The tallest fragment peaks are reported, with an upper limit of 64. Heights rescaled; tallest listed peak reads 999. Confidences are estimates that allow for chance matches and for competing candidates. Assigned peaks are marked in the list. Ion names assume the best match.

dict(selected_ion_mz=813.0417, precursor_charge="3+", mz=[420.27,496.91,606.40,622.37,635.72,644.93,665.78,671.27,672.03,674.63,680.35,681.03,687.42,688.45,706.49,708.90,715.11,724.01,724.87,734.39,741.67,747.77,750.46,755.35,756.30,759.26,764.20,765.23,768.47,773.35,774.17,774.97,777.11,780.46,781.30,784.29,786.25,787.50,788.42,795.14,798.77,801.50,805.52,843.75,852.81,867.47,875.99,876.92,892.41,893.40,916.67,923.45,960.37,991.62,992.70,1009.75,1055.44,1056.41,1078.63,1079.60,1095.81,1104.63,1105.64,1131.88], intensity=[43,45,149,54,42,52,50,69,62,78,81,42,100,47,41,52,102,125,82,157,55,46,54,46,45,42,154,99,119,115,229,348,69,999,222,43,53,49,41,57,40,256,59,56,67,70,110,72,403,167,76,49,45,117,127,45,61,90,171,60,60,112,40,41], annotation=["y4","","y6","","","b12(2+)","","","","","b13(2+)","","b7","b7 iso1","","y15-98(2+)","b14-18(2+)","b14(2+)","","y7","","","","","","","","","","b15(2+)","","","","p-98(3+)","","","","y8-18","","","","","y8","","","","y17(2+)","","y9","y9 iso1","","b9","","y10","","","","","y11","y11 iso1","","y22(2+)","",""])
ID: TKGNNGDVHS[Phospho]PTASVSAQSVSSAR
ID confidence: very likely
Could also be: TKGNNGDVHSPT[Phospho]ASVSAQSVSSAR (long shot)
The fragments leave the site open.
PTMs: phosphorylation on S10
Intensity explained: 49%
Bond coverage: 11 of 23
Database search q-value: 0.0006
Neutral mass: 2436.103 Da

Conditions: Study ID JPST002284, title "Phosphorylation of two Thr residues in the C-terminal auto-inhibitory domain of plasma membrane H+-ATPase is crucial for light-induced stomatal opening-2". The material is from Arabidopsis thaliana. Sample details: material: guard cell protoplasts; extract: phosphopeptide enrichment (HAMMOC titania). Enzyme: trypsin. Spectrometer: LTQ Orbitrap. Expect fragment mass errors of up to 0.5 m/z.